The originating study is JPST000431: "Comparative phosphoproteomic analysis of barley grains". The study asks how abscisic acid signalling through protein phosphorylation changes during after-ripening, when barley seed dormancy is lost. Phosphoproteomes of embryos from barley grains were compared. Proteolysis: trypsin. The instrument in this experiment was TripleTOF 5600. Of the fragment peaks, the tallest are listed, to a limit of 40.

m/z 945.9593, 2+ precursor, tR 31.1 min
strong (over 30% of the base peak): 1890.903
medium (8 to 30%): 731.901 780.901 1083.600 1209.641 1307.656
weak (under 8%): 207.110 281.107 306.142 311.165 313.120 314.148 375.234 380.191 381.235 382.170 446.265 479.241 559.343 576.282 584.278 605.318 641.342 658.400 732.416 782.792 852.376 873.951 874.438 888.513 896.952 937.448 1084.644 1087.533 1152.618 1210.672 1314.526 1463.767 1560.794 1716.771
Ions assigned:
375.234,y3
446.265,y4
584.278,b6
731.901,y15-98(2+)
780.901,y15(2+)
937.448,p-17(2+)
1083.600,y10
1152.618,y11-98
1209.641,y12-98
1307.656,y12
1314.526,b13-18
1560.794,y15
1716.771,b17
1890.903,p
Top candidate: GSWPGVGS[Phospho]PVNDVLASLR
Conf.: strong, 90%
Elemental formula: C80H128N23O28P
Calculated monoisotopic mass: 1889.9037 Da
Precursor mass error: +0.2 ppm
Bonds covered: 6 of 17
Precursor neutral mass: 1889.904 Da
Residues the ladder does not order: G1-W3, P4-V6, G7-S8, P9-L14, S16-L17